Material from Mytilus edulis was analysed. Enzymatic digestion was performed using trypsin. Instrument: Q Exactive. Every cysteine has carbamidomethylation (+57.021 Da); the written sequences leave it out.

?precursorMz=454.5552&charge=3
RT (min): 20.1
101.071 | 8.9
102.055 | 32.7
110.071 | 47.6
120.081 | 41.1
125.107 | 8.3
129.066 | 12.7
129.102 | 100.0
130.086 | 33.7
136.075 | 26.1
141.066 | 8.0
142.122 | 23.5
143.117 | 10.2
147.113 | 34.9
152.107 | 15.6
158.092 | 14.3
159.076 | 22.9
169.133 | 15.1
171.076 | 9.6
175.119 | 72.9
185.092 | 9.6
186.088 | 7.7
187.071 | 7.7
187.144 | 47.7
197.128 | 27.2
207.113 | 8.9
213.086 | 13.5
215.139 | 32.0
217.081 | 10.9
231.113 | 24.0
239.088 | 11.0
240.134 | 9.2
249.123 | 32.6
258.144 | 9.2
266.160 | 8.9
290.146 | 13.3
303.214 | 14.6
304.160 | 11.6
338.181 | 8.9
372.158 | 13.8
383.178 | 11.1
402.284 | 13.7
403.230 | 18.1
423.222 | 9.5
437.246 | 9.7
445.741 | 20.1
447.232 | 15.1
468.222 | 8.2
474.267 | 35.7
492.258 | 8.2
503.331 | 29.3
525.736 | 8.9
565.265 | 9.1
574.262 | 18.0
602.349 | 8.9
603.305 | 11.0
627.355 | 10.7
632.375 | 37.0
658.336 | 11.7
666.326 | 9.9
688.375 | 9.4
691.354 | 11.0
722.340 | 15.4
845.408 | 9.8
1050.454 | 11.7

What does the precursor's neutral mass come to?
A neutral mass of 1360.644 Da follows from (m/z − 1.00728) × 3.

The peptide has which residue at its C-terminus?
Lysine (K).

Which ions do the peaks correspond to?
imm(E) 102.055; imm(H) 110.071; imm(F) 120.081; y1-H2O 129.102; y1-NH3 130.086; y1 147.113; a2 187.144; b2-H2O 197.128; b2 215.139; y2-H2O 258.144; y9+++ 383.178; y3 423.222; y7++ 468.222; y8++ 525.736; y9++ 574.262; y5 688.375

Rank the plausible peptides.
LTPDSCHKFEK
Chance of being right: 99%